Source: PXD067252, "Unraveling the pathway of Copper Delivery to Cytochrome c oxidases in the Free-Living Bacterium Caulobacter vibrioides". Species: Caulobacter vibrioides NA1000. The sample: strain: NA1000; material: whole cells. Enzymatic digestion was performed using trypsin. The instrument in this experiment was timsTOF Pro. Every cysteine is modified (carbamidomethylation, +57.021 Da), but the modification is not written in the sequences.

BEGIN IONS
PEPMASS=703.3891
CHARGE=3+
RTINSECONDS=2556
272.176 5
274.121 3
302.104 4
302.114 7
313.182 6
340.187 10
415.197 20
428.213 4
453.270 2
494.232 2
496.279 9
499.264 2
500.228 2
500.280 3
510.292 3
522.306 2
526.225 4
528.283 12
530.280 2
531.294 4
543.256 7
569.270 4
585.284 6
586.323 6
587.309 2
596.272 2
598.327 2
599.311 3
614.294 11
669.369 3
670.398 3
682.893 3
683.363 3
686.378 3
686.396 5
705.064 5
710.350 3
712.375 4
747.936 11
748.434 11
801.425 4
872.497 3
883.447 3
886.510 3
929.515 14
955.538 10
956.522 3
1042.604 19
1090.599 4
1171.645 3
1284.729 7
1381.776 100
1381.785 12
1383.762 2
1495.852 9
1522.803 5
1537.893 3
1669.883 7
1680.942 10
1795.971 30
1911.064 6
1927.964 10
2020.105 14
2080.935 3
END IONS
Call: AQIDWIPLEIGSVRPTQGK
Reliability: near certain, 99%
Could also be: none
Theoretical neutral mass: 2107.1426 Da | Mass error: +1.4 ppm | Explained intensity: 66% | Protein: NADPH-dependent FMN reductase ArsH (CCNA_01574, A0A0H3C6Z4) | Organism: Caulobacter vibrioides
Identified fragments: 274.121: internal-DW-CO, 302.114: internal-DW, 313.182: b3, 340.187: internal-PLE, 415.197: internal-IDW, 428.213: b4, 453.270: internal-IPLE, 510.292: internal-PLEIG, 528.283: internal-IDWI, 543.256: internal-QIDW, 586.323: y11^2, 614.294: b5, 669.369: y6-NH3, 686.396: y6, 710.350: b6-NH3, 747.936: y14^2, 748.434: y14^2 13C, 872.497: y8, 929.515: y9, 1042.604: y10, 1171.645: y11, 1284.729: y12, 1381.776: y13, 1680.942: y15, 1795.971: y16, 2020.105: y18-NH3